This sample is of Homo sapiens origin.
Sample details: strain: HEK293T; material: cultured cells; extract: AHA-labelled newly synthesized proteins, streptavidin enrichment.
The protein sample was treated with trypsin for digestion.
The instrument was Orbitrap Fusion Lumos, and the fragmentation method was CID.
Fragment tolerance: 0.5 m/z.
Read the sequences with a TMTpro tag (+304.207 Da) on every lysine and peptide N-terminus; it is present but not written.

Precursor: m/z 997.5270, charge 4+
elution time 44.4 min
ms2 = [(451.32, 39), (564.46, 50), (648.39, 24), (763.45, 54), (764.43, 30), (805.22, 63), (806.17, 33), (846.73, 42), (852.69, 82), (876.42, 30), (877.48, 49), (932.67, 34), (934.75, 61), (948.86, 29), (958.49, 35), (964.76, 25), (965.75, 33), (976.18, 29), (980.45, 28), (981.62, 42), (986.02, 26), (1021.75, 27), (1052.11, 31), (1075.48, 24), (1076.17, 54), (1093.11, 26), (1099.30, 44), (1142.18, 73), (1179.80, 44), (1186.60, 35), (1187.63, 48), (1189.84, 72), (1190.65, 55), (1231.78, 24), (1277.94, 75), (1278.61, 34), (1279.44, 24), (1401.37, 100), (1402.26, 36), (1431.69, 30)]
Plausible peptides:
  EGEEQPVLPEETESSKPGPSAHDLAAQ[Deamidated]LK (0.70)
  EGEEQPVLPEETESSKPGPSAHDLAAQLK picked at isotope +1 (0.05)
  something else (0.25)
Precursor neutral mass: 3986.079 Da
Annotation (first sequence): y1 = 451.32; y2 = 564.46; b5 = 877.48; y21(3+) = 934.75; y6 = 948.86; b15-H2O(2+) = 964.76; y14(2+) = 1021.75; b25(3+) = 1075.48; b26-H2O(3+) = 1093.11; b26(3+) = 1099.30; b27(3+) = 1142.18; b28(3+) = 1179.80; b8 = 1186.60; b16(2+) = 1189.84; y21(2+) = 1401.37